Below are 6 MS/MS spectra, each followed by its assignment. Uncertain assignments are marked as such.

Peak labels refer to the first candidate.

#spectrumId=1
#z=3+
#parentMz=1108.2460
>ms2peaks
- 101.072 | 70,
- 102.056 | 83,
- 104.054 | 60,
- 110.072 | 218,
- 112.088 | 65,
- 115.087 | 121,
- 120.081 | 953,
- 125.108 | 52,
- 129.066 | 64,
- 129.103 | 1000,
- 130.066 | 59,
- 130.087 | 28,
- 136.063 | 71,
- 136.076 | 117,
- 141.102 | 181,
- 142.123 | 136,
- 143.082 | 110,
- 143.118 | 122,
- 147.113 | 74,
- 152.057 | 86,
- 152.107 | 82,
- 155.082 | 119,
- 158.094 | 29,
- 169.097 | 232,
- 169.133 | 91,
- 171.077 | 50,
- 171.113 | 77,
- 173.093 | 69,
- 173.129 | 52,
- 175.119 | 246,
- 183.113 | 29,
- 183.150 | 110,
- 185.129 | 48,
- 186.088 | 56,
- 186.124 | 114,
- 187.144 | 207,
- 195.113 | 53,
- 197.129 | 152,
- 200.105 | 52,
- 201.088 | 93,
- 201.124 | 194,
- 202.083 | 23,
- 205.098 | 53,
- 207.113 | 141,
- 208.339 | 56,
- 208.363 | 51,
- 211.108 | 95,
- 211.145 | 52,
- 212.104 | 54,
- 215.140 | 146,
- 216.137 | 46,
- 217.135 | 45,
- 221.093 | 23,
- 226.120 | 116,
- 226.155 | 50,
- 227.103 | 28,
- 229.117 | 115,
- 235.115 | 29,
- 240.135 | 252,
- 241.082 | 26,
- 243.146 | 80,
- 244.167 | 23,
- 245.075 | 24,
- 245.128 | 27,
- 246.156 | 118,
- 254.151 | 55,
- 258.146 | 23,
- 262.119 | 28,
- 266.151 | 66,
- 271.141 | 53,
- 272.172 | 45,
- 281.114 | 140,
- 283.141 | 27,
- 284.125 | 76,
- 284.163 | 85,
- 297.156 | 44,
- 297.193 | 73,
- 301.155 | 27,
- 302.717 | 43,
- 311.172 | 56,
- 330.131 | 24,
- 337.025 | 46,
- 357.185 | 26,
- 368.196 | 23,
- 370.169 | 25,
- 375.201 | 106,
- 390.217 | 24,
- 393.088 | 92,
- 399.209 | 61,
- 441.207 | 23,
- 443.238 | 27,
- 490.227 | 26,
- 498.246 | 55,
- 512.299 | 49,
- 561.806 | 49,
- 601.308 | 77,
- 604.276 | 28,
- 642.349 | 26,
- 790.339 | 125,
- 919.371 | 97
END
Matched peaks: none
Possible identities: no reliable match

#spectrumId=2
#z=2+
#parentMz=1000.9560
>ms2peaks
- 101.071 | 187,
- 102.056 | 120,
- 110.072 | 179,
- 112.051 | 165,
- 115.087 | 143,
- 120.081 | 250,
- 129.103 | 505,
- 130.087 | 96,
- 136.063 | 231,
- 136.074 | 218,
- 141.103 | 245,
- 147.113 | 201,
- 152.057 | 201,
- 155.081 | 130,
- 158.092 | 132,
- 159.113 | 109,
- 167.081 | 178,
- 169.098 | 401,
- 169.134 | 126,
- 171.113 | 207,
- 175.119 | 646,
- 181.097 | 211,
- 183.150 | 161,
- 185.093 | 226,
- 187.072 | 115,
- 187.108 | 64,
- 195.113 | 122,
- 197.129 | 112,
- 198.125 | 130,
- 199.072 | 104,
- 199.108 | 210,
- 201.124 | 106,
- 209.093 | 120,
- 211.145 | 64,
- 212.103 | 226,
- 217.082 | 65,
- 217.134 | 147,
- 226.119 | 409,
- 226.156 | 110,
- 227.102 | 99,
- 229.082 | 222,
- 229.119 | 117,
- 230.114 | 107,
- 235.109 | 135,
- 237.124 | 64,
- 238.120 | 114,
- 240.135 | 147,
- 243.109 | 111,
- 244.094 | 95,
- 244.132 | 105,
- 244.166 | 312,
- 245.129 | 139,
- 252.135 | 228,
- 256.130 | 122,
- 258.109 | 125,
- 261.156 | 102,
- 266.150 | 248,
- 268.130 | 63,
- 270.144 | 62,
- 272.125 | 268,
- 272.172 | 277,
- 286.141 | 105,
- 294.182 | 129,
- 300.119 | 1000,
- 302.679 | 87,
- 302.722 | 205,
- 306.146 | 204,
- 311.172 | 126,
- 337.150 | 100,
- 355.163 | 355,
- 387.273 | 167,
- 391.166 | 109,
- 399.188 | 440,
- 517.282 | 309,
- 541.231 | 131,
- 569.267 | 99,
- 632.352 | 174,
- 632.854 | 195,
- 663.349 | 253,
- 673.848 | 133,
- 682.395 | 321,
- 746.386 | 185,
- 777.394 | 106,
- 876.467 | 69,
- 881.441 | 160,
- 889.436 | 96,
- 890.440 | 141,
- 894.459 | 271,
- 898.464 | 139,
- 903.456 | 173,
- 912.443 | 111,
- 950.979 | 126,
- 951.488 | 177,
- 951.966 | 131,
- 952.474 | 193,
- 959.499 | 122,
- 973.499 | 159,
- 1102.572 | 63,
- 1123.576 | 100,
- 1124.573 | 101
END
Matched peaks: none
Possible identities: none found

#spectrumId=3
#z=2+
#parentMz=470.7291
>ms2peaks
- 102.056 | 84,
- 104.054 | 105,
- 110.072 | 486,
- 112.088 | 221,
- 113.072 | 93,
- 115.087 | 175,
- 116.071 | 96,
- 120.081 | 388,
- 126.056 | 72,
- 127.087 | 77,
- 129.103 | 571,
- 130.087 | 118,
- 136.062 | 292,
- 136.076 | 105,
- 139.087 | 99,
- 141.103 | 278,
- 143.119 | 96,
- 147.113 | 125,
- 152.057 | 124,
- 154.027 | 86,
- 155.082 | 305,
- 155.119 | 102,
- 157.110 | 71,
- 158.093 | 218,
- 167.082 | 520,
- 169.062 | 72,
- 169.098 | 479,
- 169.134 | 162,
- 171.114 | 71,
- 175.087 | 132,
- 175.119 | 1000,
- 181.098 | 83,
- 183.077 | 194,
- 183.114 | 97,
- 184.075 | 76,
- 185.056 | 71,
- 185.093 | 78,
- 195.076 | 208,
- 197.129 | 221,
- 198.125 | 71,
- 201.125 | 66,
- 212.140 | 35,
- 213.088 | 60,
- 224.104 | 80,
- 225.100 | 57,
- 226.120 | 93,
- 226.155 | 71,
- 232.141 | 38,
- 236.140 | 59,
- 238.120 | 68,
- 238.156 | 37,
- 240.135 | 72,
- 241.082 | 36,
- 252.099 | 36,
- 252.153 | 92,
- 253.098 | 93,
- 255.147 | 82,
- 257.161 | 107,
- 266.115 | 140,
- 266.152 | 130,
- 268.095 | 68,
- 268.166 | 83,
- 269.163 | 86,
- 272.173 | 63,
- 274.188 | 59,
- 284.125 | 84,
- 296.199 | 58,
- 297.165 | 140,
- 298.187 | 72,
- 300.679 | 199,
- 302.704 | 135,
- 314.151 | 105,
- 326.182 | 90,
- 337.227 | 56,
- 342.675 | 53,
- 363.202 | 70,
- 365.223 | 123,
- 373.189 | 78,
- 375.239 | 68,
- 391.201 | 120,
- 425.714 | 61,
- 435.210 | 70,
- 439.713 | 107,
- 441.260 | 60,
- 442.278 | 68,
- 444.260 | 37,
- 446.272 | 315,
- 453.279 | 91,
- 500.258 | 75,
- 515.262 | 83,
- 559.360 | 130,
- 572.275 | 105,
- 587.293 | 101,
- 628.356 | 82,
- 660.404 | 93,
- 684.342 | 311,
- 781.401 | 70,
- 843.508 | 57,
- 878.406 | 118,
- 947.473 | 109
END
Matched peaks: y1 +R at 175.119, y3 +SL at 375.239, y4 +A at 446.272, y5 +I at 559.360, y6 +T at 660.404, y1-H2O at 157.110, y1-NH3 at 158.093, b2-H3PO4 at 183.077, b3-H3PO4 at 284.125, imm(R-NH3) at 112.088
Possible identities:
1) [Acetyl]-S[Phospho]ATIASLR (more likely than not, 75%)
2) [Acetyl]-SAT[Phospho]IASLR (less likely, 5%)
These differ only in where the modification sits.

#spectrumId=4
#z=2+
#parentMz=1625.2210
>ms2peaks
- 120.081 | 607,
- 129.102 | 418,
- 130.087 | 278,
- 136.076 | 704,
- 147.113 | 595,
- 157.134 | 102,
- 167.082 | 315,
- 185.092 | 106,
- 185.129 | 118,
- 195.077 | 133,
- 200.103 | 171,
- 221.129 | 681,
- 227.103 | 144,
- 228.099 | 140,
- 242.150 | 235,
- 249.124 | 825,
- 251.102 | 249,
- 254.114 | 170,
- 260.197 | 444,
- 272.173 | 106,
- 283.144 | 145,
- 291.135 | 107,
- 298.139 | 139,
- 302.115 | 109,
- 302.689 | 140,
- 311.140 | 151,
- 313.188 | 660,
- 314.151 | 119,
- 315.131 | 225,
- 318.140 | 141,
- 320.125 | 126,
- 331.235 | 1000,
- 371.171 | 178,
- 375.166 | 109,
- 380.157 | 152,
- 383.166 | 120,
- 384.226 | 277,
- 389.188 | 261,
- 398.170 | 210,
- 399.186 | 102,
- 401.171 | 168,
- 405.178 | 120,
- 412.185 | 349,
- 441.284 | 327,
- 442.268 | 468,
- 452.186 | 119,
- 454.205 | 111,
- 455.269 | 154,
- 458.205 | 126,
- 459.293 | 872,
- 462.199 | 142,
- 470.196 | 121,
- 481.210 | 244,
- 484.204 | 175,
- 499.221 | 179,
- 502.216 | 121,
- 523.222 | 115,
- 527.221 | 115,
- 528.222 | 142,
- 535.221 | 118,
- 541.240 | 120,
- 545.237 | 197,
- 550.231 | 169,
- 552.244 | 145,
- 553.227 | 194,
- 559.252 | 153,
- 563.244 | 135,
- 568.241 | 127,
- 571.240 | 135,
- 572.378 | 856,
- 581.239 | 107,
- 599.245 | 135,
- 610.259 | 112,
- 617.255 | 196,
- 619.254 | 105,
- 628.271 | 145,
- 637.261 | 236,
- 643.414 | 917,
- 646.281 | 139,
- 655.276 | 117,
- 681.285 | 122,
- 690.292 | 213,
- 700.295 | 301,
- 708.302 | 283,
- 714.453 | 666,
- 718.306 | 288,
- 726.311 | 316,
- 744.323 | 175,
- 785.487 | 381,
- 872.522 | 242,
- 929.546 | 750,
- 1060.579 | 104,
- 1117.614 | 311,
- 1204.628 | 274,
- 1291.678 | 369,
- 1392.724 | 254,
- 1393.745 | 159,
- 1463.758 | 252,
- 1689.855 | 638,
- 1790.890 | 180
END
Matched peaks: none
Possible identities: none found

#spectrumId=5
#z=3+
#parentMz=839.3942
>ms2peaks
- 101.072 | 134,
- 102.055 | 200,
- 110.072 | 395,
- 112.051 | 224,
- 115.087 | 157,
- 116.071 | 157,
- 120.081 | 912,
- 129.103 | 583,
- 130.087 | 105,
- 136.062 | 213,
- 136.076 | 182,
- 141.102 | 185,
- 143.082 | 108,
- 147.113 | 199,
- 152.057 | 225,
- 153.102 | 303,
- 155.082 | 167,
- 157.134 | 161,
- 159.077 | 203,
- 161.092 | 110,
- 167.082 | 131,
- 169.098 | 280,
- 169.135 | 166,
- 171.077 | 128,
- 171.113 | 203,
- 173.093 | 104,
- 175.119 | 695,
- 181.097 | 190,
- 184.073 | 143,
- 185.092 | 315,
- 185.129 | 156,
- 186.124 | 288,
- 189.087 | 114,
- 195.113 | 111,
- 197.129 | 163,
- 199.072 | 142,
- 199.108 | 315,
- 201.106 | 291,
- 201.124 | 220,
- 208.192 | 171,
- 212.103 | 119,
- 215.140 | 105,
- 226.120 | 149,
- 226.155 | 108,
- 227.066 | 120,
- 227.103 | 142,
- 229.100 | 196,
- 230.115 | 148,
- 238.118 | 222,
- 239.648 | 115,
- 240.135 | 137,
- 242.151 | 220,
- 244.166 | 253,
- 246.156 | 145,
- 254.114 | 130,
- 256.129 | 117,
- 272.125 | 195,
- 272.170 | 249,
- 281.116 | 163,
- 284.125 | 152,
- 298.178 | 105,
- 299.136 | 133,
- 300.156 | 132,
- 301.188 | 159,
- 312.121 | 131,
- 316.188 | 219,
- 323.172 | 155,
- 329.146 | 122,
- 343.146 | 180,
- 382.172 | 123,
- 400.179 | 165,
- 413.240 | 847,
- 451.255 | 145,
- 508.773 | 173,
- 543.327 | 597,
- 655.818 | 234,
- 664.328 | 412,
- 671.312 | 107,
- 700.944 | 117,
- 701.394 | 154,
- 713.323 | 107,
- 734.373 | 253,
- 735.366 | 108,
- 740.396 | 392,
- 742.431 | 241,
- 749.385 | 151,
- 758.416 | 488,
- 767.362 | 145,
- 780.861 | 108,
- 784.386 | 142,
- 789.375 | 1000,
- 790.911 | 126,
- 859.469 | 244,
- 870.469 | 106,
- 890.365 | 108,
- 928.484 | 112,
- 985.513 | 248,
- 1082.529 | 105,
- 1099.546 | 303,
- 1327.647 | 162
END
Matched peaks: y1 +R at 175.119, y2 +A at 246.156, y5 +PSL at 543.327, y7 +GT at 701.394, y8 +G at 758.416, y9 +T at 859.469, b2 +ST at 189.087, y10-H3PO4 at 928.484, y11-H3PO4 at 985.513, y12-H3PO4 at 1099.546, y14-H3PO4 at 1327.647, y14-H3PO4^2+ at 664.328, b2-H2O at 171.077, b3-H2O at 272.125, b4-H2O at 329.146, b5-H2O at 400.179, a2 at 161.092, int. TGA-H2O at 212.103, int. TGA at 230.115, int. GTP-H2O at 238.118, int. GTP at 256.129, int. PSL at 298.178, int. TTL at 316.188, int. PMN at 343.146
Possible identities:
1) STTGASTTLIGTPMNGS[Phospho]TGGTPSLAR (highly likely, 85%)
Error: -0.7 ppm
Order taken from the database: S1-T2, T3-S17, G20-T21, P22-L24

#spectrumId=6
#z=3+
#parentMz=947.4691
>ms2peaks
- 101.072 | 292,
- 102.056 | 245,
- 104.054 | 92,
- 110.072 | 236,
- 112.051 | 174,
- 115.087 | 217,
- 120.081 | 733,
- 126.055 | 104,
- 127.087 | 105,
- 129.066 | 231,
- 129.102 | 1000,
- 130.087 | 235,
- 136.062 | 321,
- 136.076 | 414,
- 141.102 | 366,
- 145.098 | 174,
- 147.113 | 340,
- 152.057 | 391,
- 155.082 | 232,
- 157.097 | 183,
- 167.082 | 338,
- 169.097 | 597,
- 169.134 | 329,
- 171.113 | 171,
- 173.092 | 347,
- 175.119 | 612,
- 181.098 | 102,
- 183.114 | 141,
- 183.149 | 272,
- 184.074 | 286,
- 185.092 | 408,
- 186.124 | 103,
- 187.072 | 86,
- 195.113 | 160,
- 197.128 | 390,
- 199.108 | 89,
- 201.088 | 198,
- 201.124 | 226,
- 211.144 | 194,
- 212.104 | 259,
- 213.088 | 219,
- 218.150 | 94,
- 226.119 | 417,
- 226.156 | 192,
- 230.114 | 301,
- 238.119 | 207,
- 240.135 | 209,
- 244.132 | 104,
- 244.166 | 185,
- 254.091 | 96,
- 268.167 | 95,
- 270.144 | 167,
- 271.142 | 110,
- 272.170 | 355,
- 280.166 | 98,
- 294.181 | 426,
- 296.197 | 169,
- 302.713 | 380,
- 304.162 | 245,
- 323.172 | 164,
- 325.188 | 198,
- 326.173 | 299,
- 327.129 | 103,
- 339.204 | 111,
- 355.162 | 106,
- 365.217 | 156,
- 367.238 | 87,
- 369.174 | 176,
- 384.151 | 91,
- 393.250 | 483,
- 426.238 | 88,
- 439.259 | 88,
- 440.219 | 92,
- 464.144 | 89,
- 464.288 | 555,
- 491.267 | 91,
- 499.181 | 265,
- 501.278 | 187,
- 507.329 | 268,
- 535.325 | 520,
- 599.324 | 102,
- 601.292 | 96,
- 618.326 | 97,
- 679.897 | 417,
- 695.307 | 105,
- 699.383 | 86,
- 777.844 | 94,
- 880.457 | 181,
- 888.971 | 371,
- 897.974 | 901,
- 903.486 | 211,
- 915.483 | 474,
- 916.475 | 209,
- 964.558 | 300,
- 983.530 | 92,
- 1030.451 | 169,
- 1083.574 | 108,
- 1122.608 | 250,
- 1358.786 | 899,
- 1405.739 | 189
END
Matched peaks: none
Possible identities: no peptide assigned

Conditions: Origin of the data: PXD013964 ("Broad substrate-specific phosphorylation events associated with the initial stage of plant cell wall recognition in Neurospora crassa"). Origin (species): Neurospora crassa. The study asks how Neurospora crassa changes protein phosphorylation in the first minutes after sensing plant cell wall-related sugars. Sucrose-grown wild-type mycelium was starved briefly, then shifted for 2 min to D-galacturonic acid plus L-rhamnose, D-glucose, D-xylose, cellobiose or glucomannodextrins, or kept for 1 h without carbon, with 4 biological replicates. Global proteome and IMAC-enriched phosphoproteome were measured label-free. enzyme=trypsin. Data were collected on Q Exactive.